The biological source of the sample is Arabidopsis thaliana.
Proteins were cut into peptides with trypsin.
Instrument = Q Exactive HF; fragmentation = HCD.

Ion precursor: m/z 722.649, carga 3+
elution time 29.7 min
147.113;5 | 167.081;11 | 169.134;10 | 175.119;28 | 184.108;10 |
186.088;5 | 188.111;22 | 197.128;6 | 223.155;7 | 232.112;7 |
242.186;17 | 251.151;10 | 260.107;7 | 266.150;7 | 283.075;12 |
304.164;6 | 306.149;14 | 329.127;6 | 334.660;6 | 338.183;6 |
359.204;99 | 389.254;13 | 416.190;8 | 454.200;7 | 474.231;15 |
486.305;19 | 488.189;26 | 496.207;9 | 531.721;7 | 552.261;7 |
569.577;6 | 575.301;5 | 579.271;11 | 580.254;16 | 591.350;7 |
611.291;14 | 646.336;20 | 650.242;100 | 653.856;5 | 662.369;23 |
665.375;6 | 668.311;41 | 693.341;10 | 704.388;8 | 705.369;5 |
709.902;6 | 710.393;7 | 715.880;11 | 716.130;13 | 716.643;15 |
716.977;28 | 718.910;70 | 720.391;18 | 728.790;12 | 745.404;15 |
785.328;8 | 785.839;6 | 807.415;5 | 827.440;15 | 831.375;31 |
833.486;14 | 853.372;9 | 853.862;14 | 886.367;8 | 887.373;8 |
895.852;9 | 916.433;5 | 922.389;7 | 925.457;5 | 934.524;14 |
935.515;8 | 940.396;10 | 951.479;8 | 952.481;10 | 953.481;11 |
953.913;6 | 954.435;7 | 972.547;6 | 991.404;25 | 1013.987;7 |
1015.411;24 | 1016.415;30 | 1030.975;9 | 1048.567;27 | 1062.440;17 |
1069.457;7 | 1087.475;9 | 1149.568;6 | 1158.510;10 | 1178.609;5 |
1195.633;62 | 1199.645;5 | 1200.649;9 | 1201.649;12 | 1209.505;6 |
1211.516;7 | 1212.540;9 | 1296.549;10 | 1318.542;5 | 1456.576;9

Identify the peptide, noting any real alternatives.
QMSLHLC(+57.02)SFAC(+57.02)YGHDPSR
Chance of being right: 99%
Also possible: none

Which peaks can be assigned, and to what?
y1 = 175.119 | a2 = 232.112 | b2 = 260.107 | y5++ = 306.149 | b3-H2O = 329.127 | y6++ = 334.660 | internal SLH = 338.183 | y3 = 359.204 | y7++ = 416.190 | y4 = 474.231 | y8++ = 496.207 | y9++ = 531.721 | b5-H2O = 579.271 | b5-NH3 = 580.254 | y5 = 611.291 | y6 = 668.311 | b6-NH3 = 693.341 | p-H2O+++ = 716.643 | p-NH3+++ = 716.977 | y12++ = 728.790 | y13++ = 785.328 | y7 = 831.375 | b7-NH3 = 853.372 | y14++ = 853.862 | b15-NH3++ = 895.852 | b8-NH3 = 940.396 | y16++ = 953.913 | y8 = 991.404 | y9 = 1062.440 | b9-NH3 = 1087.475 | b10-NH3 = 1158.510 | y10 = 1209.505 | y11 = 1296.549 | b11-NH3 = 1318.542 | y12 = 1456.576

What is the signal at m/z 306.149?
m/z 306.149 corresponds to y5++, i.e. the last 5 residues (HDPSR), charge 2+.